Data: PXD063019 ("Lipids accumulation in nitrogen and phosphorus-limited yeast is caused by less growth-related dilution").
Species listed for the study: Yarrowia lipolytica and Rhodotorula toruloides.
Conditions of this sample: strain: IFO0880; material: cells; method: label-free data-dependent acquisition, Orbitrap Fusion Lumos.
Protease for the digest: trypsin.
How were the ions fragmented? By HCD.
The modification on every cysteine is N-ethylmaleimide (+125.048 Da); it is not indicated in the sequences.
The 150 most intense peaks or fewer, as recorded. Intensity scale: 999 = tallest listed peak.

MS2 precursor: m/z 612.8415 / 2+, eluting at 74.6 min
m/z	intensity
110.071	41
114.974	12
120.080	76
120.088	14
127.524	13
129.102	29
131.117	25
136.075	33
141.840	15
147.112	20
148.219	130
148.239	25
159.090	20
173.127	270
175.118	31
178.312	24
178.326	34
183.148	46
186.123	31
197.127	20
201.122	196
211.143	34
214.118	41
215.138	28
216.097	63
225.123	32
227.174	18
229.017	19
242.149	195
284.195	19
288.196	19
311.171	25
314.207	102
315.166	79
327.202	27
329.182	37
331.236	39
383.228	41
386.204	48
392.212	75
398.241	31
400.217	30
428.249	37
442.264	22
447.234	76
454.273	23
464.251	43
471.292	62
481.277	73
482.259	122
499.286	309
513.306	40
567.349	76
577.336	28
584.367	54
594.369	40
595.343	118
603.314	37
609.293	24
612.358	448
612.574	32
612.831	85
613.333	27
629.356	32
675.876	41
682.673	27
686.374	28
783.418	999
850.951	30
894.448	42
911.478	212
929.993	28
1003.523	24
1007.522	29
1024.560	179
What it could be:
  SILQPGCILR (firm, 99%)
Modified residues: only the fixed ones | Elemental formula: C54H93N15O15S | Calculated monoisotopic mass: 1223.6696 Da | Precursor mass error: -1.0 ppm | Intensity explained: 43% | Bonds covered: 5 of 9
Fragment assignments:
a2 173.127
y1 175.118
b2 201.122
internal IL 227.174
internal LQ 242.149
b3 314.207
y6^2+ 392.212
b4 442.264
y5 686.374
y6 783.418
y7-NH3 894.448
y7 911.478
y8-NH3 1007.522
y8 1024.560